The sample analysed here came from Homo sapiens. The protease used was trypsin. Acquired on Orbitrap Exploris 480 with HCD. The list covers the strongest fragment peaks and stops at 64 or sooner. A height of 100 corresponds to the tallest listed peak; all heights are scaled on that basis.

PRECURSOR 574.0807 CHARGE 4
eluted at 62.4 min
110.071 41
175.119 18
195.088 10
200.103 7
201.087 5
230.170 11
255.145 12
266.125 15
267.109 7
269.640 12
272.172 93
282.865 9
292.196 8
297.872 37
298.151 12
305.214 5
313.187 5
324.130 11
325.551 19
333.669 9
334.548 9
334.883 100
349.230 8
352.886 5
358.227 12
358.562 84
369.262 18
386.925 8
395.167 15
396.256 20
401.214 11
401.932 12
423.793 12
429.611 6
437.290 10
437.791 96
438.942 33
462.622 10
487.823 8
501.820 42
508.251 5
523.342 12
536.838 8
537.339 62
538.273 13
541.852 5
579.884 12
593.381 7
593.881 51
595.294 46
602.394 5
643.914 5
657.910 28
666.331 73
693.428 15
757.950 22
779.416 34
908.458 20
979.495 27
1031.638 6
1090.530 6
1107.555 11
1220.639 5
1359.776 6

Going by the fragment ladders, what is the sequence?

Since the precursor at m/z 574.0807 has charge 4+, its neutral mass is 2292.294 Da.

From a start of water plus a proton (19.018), the y ions read from the C-terminal end:
y1 175.119: +156.101 = R
y2 272.172: +97.053 = P
y3 401.214: +129.042 = E
y4 538.273: +137.059 = H
y5 595.294: +57.021 = G
y6 666.331: +71.037 = A
y7 779.416: +113.085 = L/I
y8 908.458: +129.042 = E
y9 979.495: +71.037 = A
y10 1107.555: +128.060 = Q
y11 1220.639: +113.084 = L/I
MH+ minus the last y ion: 1072.66 = an unassigned stretch

Sequence with mass gaps: <1072.66>LQAELAGHEPR. Leu and Ile weigh the same, so both are written L.

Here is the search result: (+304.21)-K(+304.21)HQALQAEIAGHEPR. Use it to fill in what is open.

1072.66 = (+304.21)-K(+304.21)HQA (calculated 1072.664)
Calculated mass 2292.295 Da; observed 2292.294 Da.

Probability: 0.99
Marked peaks:
175.119 → y1
272.172 → y2
401.214 → y3
538.273 → y4
269.640 → y4^2
595.294 → y5
298.151 → y5^2
666.331 → y6
333.669 → y6^2
779.416 → y7
908.458 → y8
979.495 → y9
1107.555 → y10
1220.639 → y11
369.262 → b1^2
437.791 → b2^2
292.196 → b2^3
501.820 → b3^2
334.883 → b3^3
537.339 → b4^2
358.562 → b4^3
593.881 → b5^2
396.256 → b5^3
657.910 → b6^2
438.942 → b6^3
693.428 → b7^2
462.622 → b7^3
757.950 → b8^2
255.145 → y2-NH3
1090.530 → y10-NH3
195.088 → internal-GH
200.103 → internal-QA
201.087 → internal-AE
266.125 → internal-HQ
267.109 → internal-HE
313.187 → internal-QAL
324.130 → internal-GHE
395.167 → internal-AGHE
110.071 → imm. H
305.214 → tag ion